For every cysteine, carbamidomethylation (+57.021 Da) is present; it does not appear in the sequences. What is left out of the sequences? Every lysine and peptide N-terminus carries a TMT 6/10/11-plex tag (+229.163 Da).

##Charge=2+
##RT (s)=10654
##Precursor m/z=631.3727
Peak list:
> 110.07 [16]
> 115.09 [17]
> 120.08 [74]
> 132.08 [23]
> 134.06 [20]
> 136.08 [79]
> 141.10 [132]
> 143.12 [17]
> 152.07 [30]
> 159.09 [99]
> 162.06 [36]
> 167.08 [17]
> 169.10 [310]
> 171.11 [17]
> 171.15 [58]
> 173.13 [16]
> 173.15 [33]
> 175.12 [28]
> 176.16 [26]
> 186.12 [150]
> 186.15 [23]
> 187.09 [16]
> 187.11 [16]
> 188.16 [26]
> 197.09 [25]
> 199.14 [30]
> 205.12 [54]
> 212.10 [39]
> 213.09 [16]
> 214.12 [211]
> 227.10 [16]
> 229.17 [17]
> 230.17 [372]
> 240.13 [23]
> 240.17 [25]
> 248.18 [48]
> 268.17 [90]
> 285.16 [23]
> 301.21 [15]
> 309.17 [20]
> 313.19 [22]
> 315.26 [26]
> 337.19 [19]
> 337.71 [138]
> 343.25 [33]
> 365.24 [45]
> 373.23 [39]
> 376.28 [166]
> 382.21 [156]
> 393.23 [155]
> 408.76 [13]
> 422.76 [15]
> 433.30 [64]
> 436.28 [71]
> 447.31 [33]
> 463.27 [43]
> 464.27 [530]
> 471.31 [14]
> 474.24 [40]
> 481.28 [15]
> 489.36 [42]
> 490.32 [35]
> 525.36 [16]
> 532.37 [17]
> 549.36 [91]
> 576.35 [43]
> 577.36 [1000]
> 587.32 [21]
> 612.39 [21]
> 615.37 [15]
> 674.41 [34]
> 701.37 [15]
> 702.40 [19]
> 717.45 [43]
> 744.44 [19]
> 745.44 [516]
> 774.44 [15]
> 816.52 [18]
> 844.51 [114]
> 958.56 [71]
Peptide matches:
#1 YAIPAVNVVS (99%)
Modified residues: only the fixed ones
Formula: C56[13C]4H97N12[15N]O16
Explained intensity: 73%
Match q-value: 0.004
Measured neutral mass: 1260.731 Da
Peptide ends: one end was not made by the enzyme
Fragment annotation: 205.12 (y2); 393.23 (b1); 464.27 (b2); 577.36 (b3); 674.41 (b4); 745.44 (b5); 844.51 (b6); 958.56 (b7); 187.11 (y2-H2O); 365.24 (a1); 436.28 (a2); 549.36 (a3); 717.45 (a5); 816.52 (a6); 141.10 (internal-PA-CO); 143.12 (internal-AV-CO); 169.10 (internal-PA); 171.11 (internal-AV); 171.15 (internal-VV-CO); 186.12 (internal-VN-CO); 199.14 (internal-VV); 214.12 (internal-VN); 268.17 (internal-PAV); 285.16 (internal-AVN); 313.19 (internal-VNV); 382.21 (internal-PAVN); 481.28 (internal-PAVNV); 136.08 (immonium Y); 230.17 (tag ion)

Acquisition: The sample was sourced from Emiliania huxleyi. For digestion, trypsin was used. MS2 spectra: HCD, acquired on Q Exactive HF.